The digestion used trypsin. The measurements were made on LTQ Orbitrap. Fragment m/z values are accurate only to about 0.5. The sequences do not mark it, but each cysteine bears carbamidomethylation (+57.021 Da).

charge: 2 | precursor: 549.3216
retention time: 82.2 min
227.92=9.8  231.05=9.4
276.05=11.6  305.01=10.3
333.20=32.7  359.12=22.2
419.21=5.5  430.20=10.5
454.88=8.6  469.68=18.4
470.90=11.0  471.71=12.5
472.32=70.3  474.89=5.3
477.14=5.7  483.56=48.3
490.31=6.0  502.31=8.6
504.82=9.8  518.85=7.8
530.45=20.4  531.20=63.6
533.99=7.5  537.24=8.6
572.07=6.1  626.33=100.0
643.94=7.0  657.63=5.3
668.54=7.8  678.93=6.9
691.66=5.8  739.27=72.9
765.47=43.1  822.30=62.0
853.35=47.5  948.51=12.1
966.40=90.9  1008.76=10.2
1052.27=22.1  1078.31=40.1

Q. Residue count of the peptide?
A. 11 residues in total.

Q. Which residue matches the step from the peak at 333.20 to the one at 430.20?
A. Measured gap 97.00 versus residue mass 97.05: a match to proline (P).

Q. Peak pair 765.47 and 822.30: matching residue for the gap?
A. Delta = 56.83; match: glycine (G) (residue mass 57.02).

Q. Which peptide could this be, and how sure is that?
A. GAFGPPVLNLL, probability 99%

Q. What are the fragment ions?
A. 276.05 b3; 305.01 a4; 333.20 b4; 359.12 y3; 430.20 b5; 472.32 y4; 626.33 b7; 668.54 y6; 739.27 b8; 765.47 y7; 822.30 y8; 853.35 b9; 948.51 b10-18; 966.40 b10

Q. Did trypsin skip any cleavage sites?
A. Zero missed sites.

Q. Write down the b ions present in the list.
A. b3, b4, b5, b7, b8, b9 and b10.

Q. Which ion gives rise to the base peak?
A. The ion b7 gives the peak at m/z 626.33; it corresponds to the first 7 residues (GAFGPPV), charge 1+.

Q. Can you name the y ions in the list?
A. y3, y4, y6, y7 and y8.